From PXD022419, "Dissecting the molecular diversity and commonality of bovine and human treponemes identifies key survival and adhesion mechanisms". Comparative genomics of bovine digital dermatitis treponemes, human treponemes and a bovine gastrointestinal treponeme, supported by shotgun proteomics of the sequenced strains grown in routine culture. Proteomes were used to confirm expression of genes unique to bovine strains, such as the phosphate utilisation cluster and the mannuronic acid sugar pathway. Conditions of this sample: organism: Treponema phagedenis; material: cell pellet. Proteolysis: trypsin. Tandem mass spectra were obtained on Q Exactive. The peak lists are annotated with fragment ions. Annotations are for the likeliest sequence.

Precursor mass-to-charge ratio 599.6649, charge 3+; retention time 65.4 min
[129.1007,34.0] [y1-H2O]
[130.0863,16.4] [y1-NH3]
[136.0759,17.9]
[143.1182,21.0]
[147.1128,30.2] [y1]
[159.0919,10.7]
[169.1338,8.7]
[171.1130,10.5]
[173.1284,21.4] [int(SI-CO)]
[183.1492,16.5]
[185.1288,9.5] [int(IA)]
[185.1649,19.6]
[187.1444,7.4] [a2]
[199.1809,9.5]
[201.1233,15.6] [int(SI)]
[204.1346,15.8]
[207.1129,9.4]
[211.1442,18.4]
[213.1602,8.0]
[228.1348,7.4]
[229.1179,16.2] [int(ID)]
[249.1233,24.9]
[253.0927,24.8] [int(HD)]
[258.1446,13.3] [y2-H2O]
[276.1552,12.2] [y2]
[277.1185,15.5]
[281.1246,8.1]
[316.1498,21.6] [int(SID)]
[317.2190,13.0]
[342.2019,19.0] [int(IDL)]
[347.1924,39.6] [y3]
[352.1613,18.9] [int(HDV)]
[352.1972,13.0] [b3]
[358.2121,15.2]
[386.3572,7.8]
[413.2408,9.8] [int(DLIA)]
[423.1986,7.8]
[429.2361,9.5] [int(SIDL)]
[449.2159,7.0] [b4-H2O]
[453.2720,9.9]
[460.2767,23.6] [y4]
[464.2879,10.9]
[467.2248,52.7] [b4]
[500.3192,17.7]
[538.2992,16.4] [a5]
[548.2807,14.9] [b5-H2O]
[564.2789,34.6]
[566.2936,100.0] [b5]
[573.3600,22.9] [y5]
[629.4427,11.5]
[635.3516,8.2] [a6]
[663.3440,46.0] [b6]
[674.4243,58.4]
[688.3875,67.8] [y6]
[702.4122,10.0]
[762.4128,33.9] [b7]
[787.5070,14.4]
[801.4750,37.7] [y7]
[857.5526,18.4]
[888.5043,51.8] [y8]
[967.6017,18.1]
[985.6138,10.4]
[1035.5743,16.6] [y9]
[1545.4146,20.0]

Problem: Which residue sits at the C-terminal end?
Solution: Lysine, symbol K.

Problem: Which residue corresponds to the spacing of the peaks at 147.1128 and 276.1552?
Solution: The separation is 129.0424, consistent with glutamate (E) at residue mass 129.0426.

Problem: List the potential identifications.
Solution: TIHDVPVFSIDLIAEK
Reliability: 99%